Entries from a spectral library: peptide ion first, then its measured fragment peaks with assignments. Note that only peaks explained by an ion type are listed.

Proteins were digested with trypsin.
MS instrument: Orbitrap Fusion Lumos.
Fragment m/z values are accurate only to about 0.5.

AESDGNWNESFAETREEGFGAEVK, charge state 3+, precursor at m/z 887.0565
950.71 : 1000 y17++
1043.78 : 782 y18++
1230.36 : 580 y22++
1129.30 : 559 y20++
829.22 : 478 y15++
893.69 : 356 y16++
1186.85 : 312 y21++
1100.77 : 262 y19++
785.66 : 189 y14++
1177.73 : 168 y21-H2O++
712.09 : 158 y13++
201.15 : 132 b2+
1422.72 : 118 y13+
173.15 : 117 a2+
612.08 : 113 y11++
1121.36 : 110 y10+
246.23 : 109 y2+
941.51 : 105 y17-H2O++
676.57 : 104 y12++
707.46 : 94 y7+
884.35 : 87 y16-H2O++
Estimated confidence: 0.99